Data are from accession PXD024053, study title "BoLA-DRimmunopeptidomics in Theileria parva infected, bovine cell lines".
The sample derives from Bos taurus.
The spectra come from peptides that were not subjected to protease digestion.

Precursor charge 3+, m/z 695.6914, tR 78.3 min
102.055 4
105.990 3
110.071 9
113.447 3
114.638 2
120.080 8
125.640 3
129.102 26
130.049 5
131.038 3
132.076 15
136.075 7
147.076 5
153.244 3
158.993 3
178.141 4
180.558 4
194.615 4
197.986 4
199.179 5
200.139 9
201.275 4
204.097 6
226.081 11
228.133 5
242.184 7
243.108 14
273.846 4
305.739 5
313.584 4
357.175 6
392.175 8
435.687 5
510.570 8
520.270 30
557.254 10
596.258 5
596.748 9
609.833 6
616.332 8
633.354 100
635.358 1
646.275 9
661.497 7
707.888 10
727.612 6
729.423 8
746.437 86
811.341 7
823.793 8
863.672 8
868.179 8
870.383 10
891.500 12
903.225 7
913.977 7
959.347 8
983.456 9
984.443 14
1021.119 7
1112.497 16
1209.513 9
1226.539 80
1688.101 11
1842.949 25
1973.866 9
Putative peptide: NQDDFHLLENIILKTSGQ
Probability correct: 99%
Lower-ranked matches: none in contention
Modifications: none
Precursor error: -0.7 ppm
Share of listed intensity explained: 61%
Protein's organism: Bos taurus
Measured neutral mass: 2084.052 Da
Stretches of unproven order: N1-Q2, D3-L7, T15-S16
Peaks accounted for:
m/z 102.055: immonium E
m/z 110.071: immonium H
m/z 120.080: immonium F
m/z 130.049: y1-NH3
m/z 147.076: y1
m/z 200.139: NI-CO internal
m/z 204.097: y2
m/z 226.081: b2-NH3
m/z 228.133: NI internal
m/z 242.184: LK internal
m/z 243.108: b2
m/z 357.175: LEN internal
m/z 392.175: y4
m/z 435.687: b7^2
m/z 520.270: y5
m/z 616.332: y6-NH3
m/z 633.354: y6
m/z 746.437: y7
m/z 983.456: b8
m/z 1112.497: b9
m/z 1209.513: b10-NH3
m/z 1226.539: b10
m/z 1842.949: y16